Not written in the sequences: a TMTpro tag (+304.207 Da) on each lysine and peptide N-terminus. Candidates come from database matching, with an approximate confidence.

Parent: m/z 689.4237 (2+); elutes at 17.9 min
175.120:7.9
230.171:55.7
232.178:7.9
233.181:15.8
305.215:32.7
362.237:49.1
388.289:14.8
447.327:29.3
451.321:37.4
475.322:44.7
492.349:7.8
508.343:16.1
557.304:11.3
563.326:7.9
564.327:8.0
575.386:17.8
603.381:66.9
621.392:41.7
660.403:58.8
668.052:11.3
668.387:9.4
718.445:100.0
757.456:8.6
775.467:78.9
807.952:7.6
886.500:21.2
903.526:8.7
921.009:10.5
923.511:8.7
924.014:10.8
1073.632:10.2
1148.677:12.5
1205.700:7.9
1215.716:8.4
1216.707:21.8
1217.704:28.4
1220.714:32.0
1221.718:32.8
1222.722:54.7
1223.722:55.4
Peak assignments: y1 +K = 451.321 | y2 +G = 508.343 | b2 +HD = 557.304 | whole tag = 305.215
Peptide candidates:
1. HDILSGK (70%)
2. GLPSGGPGK (10%)
The evidence is split between these peptides.

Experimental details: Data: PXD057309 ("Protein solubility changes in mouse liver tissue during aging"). Sample source (organism): Mus musculus. Recorded for this sample: run type: fraction series; material: liver; fraction: 48. Proteolysis was carried out with trypsin. These are HCD spectra acquired on Orbitrap Exploris 480.